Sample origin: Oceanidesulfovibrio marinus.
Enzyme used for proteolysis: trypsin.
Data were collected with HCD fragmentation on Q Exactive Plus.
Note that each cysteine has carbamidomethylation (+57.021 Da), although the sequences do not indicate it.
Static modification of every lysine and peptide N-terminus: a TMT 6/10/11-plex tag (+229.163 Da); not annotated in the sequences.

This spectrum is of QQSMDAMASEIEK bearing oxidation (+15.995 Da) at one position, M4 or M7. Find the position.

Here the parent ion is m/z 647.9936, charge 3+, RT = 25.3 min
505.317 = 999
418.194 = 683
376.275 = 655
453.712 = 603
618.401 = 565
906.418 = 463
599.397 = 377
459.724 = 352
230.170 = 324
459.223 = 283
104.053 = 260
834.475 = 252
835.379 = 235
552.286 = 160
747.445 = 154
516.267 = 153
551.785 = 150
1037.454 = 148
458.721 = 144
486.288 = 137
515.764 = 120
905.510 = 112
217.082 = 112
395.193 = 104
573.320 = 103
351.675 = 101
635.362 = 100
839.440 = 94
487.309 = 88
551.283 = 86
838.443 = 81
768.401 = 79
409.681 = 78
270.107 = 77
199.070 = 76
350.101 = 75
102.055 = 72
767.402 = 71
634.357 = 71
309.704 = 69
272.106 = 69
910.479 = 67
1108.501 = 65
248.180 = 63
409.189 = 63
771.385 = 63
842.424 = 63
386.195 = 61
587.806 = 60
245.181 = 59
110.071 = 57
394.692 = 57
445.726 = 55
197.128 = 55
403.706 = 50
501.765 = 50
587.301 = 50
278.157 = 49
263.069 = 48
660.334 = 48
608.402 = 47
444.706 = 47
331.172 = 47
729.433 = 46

Site assignment: M4 (QQSM(ox)DAMASEIEK). Agreement with b(5) at 835.379 and b(6) at 906.418 is found for M4 but not for M7.

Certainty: very high, 99%
Peak identities:
y(1): 376.275
y(2): 505.317
y(3): 618.401
y(3)++: 309.704
y(4): 747.445
y(5): 834.475
y(6): 905.510
b(2): 486.288
b(3): 573.320
b(5): 835.379
b(6): 906.418
b(7): 1037.454
b(8): 1108.501
y(2)-H2O: 487.309
y(4)-H2O: 729.433
b(5)-CH4SO: 771.385
b(6)-CH4SO: 842.424
int. SE-H2O: 199.070
int. SE: 217.082
int. M(ox)D: 263.069
int. SM(ox)D: 350.101
Imm-E: 102.055
Imm-M: 104.053
cleaved tag: 230.170